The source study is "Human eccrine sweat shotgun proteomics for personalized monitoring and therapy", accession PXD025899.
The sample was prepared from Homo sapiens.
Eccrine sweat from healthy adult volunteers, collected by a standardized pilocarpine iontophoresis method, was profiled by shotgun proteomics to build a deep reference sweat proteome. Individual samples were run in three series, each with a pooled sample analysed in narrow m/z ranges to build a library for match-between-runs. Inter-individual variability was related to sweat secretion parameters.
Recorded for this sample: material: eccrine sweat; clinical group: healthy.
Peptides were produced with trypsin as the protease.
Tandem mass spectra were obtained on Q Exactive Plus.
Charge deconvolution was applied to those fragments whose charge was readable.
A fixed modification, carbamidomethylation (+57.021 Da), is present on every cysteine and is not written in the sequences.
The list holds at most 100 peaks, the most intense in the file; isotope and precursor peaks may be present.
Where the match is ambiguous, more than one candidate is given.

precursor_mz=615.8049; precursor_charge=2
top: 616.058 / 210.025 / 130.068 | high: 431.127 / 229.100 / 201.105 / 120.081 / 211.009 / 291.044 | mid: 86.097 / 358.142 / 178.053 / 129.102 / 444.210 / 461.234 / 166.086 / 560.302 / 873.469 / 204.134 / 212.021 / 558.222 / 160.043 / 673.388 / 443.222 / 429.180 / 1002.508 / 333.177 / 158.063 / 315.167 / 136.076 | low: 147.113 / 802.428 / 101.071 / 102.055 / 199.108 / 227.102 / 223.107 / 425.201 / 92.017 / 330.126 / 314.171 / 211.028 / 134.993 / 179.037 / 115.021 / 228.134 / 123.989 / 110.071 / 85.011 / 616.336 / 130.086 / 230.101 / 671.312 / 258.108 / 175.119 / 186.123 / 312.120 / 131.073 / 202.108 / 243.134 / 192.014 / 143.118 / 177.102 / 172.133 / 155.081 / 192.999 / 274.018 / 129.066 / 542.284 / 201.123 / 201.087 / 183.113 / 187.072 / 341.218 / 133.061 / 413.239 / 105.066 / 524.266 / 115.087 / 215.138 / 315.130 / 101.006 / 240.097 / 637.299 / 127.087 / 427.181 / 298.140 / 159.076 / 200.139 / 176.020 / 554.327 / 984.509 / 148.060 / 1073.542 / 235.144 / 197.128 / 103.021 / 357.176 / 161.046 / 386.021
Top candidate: [Delta:H(2)C(2)]-MAEAELVQEGK
Estimated confidence: 90%
Lower-ranked matches: none
Calculated mass: 1229.5962 Da
Precursor mass error: -0.8 ppm
Explained intensity: 47%
Fragment ions:
ion	m/z
y1 +K	147.113
y2 +G	204.134
y3 +E	333.177
y4 +Q	461.234
y5 +V	560.302
y6 +L	673.388
y7 +E	802.428
y8 +A	873.469
y9 +E	1002.508
y10 +A	1073.542
b1 +[Delta:H(2)C(2)]-M	158.063
b2 +A	229.100
b3 +E	358.142
b4 +A	429.180
b5 +E	558.222
b6 +L	671.312
y1-H2O	129.102
y1-NH3	130.086
y2-H2O	186.123
y3-H2O	315.167
y4-H2O	443.222
y4-NH3	444.210
a1	130.068
a2	201.105
EG-CO internal	159.076
EG internal	187.072
VQ-CO internal	200.139
AE internal	201.087
EL-CO internal	215.138
VQ internal	228.134
QE-H2O internal	240.097
EL internal	243.134
QE internal	258.108
AEL internal	314.171
QEG internal	315.130
LVQ internal	341.218
VQE internal	357.176
AELV internal	413.239
Imm-L/I	86.097
Imm-Q	101.071
Imm-E	102.055
a1 isotope	131.073
a2 isotope	202.108
b2 isotope	230.101